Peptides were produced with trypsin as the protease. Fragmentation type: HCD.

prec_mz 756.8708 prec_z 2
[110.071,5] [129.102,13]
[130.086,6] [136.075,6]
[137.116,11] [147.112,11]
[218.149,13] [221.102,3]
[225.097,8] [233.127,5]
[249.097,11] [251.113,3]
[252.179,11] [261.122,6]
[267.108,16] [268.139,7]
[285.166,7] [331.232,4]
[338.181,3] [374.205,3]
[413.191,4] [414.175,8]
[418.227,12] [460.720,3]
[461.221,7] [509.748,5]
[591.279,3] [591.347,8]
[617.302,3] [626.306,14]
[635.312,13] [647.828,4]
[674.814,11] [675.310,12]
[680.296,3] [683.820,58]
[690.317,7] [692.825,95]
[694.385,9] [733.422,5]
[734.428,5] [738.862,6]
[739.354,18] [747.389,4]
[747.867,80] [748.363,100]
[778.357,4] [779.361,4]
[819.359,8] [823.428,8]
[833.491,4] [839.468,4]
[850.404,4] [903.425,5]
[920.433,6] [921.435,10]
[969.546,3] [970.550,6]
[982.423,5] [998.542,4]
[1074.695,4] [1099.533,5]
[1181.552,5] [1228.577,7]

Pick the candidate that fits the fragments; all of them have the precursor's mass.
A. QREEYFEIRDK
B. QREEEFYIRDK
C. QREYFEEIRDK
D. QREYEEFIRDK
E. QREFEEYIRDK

E, QREFEEYIRDK. Matched b and y ions stand at 7 for A, 9 for B, 7 for C, 7 for D and 11 for E.

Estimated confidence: very strong, 99%
Interpreted peaks: 129.10 is y1-H2O; 130.09 is y1-NH3; 136.08 is imm(Y); 147.11 is y1; 268.14 is b2-NH3; 285.17 is b2; 617.30 is b9-H2O++; 626.31 is b9++; 674.81 is b10-H2O++; 675.31 is b10-NH3++; 683.82 is b10++; 690.32 is b5; 694.39 is y5; 747.87 is parent-H2O++; 748.36 is parent-NH3++; 819.36 is b6; 823.43 is y6; 982.42 is b7; 1099.53 is y8; 1228.58 is y9